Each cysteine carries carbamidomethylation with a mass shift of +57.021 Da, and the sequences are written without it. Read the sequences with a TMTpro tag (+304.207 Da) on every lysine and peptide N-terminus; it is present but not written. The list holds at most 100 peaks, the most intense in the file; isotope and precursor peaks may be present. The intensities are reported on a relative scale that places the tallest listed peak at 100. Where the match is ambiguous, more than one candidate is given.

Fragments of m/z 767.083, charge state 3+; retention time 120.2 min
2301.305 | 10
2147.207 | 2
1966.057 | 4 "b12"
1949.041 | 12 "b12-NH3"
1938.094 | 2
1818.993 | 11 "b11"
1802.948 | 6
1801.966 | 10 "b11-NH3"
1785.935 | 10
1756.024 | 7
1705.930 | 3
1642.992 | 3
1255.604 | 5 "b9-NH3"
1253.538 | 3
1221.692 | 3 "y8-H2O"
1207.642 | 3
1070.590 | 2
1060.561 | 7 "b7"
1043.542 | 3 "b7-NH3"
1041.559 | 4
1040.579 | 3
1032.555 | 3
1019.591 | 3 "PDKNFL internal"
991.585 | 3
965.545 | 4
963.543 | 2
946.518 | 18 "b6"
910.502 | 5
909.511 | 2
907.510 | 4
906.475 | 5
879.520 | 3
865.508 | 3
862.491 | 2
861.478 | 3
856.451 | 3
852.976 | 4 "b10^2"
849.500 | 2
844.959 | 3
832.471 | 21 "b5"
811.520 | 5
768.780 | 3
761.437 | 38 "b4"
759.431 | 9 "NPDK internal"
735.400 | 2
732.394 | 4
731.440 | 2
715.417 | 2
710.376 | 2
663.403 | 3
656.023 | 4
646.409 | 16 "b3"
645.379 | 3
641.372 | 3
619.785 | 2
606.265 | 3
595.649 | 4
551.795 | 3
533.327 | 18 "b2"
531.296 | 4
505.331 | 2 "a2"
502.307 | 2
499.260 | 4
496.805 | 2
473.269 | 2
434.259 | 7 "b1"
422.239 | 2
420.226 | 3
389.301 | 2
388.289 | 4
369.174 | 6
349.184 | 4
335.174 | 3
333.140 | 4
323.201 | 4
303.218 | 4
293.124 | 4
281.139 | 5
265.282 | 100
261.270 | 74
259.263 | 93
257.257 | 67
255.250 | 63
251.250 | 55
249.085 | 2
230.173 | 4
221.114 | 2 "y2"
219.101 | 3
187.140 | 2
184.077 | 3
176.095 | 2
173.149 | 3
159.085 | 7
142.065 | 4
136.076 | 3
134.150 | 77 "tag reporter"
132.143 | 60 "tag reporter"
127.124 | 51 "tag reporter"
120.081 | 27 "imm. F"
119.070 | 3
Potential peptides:
#1 EVLDANNPDKNFLTT | 99%
Chemical formula: C89[13C]14H165N21[15N]4O33 | Calculated mass: 2298.2353 Da | Intensity explained: 37% | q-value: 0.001 | Peptide ends: one end was not made by the enzyme | Order taken from the database: P8-K10

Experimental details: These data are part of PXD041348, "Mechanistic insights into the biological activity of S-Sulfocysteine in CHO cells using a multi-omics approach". The sample material stems from Cricetulus griseus. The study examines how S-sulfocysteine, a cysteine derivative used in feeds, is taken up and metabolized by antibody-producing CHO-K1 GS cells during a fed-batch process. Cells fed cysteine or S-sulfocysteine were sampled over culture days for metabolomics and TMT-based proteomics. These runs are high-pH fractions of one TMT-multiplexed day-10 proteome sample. Sample conditions: run type: fraction series; strain: CHO-K1 GS; material: cells; extract: tryptic peptides, high pH reversed-phase fraction; fraction: fraction 2. Enzymatic digestion was performed using trypsin. Spectrometer: timsTOF Pro.